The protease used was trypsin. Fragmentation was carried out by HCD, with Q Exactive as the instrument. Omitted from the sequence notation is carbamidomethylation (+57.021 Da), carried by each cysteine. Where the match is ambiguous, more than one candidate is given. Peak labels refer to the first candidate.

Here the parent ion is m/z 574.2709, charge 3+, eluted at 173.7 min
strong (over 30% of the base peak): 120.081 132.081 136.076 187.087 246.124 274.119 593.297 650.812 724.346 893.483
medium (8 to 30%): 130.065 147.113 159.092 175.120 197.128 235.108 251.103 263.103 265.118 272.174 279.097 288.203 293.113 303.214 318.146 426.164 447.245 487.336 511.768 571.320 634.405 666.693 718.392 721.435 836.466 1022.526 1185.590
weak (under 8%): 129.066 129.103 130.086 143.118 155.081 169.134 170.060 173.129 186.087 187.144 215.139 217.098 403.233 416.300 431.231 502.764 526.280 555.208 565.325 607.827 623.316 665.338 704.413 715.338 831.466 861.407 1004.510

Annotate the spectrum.
- 147.113: y1
- 303.214: y2
- 416.300: y3
- 487.336: y4
- 634.405: y5
- 721.435: y6
- 836.466: y7
- 893.483: y8
- 447.245: y8^2+
- 1022.526: y9
- 511.768: y9^2+
- 1185.590: y10
- 593.297: y10^2+
- 650.812: y11^2+
- 724.346: y12^2+
- 274.119: b2
- 129.103: y1-H2O
- 130.086: y1-NH3
- 704.413: y6-NH3
- 1004.510: y9-H2O
- 502.764: y9-H2O^2+
- 715.338: y12-H2O^2+
- 246.124: a2
- 217.098: int SF-H2O
- 235.108: int SF
- 251.103: int DY-CO
- 263.103: int FD
- 265.118: int YE-CO
- 279.097: int DY
- 293.113: int YE
- 426.164: int FDY
- 555.208: int FDYE
- 120.081: Imm-F
- 136.076: Imm-Y
- 159.092: Imm-W

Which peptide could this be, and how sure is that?
1. SWFDYEGDSFALRK, very high

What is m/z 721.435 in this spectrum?
m/z 721.435 is labelled y6, which refers to the last 6 residues (SFALRK), charge 1+.

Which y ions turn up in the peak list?
y1, y2, y3, y4, y5, y6, y7, y8, y9, y10, y11 and y12.